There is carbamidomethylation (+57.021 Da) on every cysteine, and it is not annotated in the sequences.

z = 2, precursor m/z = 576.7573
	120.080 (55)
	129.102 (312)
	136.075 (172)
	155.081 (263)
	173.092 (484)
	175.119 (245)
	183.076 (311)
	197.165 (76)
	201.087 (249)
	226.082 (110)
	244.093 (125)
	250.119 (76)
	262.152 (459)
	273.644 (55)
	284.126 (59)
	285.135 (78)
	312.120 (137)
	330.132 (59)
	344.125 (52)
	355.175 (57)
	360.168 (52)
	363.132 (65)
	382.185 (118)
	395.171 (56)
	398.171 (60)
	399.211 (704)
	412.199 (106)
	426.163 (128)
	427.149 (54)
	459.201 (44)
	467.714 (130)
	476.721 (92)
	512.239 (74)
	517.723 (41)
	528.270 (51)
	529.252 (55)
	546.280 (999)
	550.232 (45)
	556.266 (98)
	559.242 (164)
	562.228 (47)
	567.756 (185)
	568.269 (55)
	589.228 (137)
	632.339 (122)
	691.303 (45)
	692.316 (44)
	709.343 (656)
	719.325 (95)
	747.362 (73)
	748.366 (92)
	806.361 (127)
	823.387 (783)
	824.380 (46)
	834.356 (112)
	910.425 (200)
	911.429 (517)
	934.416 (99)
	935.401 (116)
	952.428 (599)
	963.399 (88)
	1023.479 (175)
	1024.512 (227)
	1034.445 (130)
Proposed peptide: EAENYFHSR (confidence 99%)
Modified residues: none
Calculated mass: 1151.4996 Da
Error: +0.4 ppm
Share of listed intensity explained: 71%
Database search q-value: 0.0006
Order not fixed by the main ion series: none
Peaks accounted for: 175.119: y1, 262.152: y2, 399.211: y3, 546.280: y4, 273.644: y4²⁺, 709.343: y5, 355.175: y5²⁺, 823.387: y6, 412.199: y6²⁺, 952.428: y7, 476.721: y7²⁺, 1023.479: y8, 512.239: y8²⁺, 201.087: b2, 330.132: b3, 382.185: y3-NH3, 528.270: y4-H2O, 529.252: y4-NH3, 692.316: y5-NH3, 806.361: y6-NH3, 934.416: y7-H2O, 935.401: y7-NH3, 467.714: y7-H2O²⁺, 183.076: b2-H2O, 312.120: b3-H2O, 426.163: b4-H2O, 427.149: b4-NH3, 589.228: b5-H2O, 173.092: a2, 567.756: parent-H2O²⁺, 226.082: int(EN-H2O), 244.093: int(EN), 285.135: int(FH), 120.080: F immonium, 136.075: Y immonium

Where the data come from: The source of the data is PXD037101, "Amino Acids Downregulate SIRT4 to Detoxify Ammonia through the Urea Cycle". Sample organism: Mus musculus. The sample: material: liver; extract: carbamyl-lysine peptide immunoenrichment. Proteins were digested with trypsin. Peptides were fragmented with HCD and the spectra were recorded on Orbitrap Fusion Lumos.